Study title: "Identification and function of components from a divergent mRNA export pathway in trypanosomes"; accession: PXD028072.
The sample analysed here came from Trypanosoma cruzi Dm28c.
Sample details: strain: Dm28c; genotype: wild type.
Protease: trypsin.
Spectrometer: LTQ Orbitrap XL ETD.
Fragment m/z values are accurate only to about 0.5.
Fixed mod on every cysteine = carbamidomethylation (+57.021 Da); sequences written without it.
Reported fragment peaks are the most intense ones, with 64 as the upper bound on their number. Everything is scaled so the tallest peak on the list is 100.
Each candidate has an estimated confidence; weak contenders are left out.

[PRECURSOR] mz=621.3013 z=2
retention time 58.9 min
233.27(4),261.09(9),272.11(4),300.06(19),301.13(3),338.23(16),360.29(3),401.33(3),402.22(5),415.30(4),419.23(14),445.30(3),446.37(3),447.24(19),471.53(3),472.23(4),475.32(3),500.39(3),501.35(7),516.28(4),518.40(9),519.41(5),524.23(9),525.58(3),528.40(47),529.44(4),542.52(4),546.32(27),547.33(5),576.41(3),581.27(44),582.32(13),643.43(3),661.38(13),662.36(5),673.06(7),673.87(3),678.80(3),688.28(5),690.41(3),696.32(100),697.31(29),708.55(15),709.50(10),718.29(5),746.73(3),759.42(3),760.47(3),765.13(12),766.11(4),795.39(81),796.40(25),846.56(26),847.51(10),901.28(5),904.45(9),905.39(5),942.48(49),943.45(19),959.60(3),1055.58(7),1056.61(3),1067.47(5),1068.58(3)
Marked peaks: 696.32 y5; 795.39 y6; 942.48 y7; 528.40 y8(2+); 581.27 y4; 697.31 y5 M+1; 546.32 b5; 796.40 y6 M+1; 447.24 b4; 300.06 b3; 943.45 y7 M+1; 338.23 y2; 419.23 a4; 582.32 y4 M+1; 661.38 b6; 904.45 b8; 524.23 y3; 1055.58 y8; 905.39 b8 M+1; 547.33 b5 M+1; 1067.47 b9; 662.36 b6 M+1; 718.29 b7; 272.11 a3; 1068.58 b9 M+1; 1056.61 y8 M+1; 690.41 a7
Sequence: GELFVDGWYR
Confidence: confident
Runners-up: none in contention
Mods: none; Molecular formula: C59H80N14O16; Calculated mass: 1240.5877 Da; Precursor error: +0.3 ppm; Intensity explained: 74%; Source protein: Delta(24(24(1)))-sterol reductase (TCDM_04950, V5BPF1); Species: Trypanosoma cruzi; Precursor neutral mass: 1240.588 Da